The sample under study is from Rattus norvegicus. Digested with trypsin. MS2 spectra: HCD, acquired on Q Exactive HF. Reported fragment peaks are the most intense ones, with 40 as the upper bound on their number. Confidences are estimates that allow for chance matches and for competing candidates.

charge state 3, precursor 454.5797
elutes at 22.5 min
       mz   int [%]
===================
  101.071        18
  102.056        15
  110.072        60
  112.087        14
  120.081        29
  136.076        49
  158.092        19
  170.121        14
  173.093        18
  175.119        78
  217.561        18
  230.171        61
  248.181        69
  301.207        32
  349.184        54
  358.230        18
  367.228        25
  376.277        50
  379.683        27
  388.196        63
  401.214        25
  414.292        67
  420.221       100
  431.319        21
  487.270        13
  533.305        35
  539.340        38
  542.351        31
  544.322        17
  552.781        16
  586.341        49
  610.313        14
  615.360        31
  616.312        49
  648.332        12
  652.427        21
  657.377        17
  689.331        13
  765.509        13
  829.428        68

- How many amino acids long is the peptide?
  The peptide has 11 residues.

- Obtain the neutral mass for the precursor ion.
  The expression (m/z − 1.00728) × 3 evaluates to 1360.717 Da.

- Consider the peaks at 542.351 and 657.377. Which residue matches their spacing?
  The two peaks differ by 115.026; this matches aspartate (D), residue mass 115.027.

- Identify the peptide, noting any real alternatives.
  (+229.16)-ALQDGDLASSR
How sure: very strong

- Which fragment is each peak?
  y4 (420.221), y1 (175.119), b6 (829.428), b2 (414.292), tag ion (230.171), y3 (349.184), y5 (533.305), b1 (301.207), b3 (542.351), y1-NH3 (158.092), immonium Q (101.071), b4 (657.377), immonium R-NH3 (112.087), y6 (648.332)

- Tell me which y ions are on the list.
  y1, y3, y4, y5 and y6.

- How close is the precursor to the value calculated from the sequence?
  The calculated m/z equals 454.5789; accordingly, the error equals +1.7 ppm.